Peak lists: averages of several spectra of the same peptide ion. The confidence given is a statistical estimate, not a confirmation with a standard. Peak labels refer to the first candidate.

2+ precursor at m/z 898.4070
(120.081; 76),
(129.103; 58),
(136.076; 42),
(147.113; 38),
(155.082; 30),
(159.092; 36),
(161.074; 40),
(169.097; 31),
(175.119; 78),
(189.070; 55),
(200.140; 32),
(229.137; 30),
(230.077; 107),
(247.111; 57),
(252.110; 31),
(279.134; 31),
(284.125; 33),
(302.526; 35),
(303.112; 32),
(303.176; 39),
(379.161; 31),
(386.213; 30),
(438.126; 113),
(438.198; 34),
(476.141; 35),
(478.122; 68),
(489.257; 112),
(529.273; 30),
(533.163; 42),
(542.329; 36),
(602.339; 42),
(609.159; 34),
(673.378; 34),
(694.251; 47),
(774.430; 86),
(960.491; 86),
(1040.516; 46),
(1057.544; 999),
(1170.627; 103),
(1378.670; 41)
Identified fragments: y1 = 175.12, y2 = 303.18, y3 = 489.26, y4 = 602.34, y5 = 673.38, y6 = 774.43, y8 = 960.49, y9 = 1057.54, y9^2 = 529.27, y10 = 1170.63, y11 = 1378.67, b2 = 189.07, b3 = 303.11, y9-17 = 1040.52, b5-17 = 609.16, a2 = 161.07, int PG = 155.08, int ND = 230.08, int PGE = 284.13, int NDY[+44.9851] = 438.13, immonium Y = 136.08, immonium W = 159.09
Plausible peptides: {"GMNDY[+44.9851]LPGETAIWQR": 0.99}
Modified residues: nitration on Y5
Molecular formula: C77H114N22O26S
Species: Escherichia coli
Stretches of unproven order: G1-M2, G8-E9

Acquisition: Origin (species): Escherichia coli. The spectra were recorded with HCD fragmentation.